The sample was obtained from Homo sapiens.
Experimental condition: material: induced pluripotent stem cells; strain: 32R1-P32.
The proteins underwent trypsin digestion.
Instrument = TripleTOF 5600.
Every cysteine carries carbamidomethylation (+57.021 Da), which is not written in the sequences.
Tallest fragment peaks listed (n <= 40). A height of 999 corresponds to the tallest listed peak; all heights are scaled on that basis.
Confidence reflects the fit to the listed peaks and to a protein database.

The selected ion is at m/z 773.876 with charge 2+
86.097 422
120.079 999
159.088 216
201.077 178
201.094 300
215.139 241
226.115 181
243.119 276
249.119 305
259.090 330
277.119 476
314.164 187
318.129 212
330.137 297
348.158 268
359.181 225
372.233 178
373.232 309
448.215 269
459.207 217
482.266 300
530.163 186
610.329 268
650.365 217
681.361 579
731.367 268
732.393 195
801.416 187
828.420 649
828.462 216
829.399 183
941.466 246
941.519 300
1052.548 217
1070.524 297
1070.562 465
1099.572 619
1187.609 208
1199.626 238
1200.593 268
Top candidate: EAFEELFAQTFSK - very high
PTMs: none
Formula: C72H103N15O23
Monoisotopic mass: 1545.7351 Da
Bond coverage: 7 of 12
Protein's organism: Homo sapiens
Neutral mass: 1545.737 Da
Order not shown by the fragments: E1-F3, T10-K13
Peaks accounted for: 482.27 is y(4) | 610.33 is y(5) | 681.36 is y(6) | 828.42 is y(7) | 941.52 is y(8) | 1070.56 is y(9) | 348.16 is b(3) | 1052.55 is y(9)-18 | 86.10 is L/I immonium | 120.08 is F immonium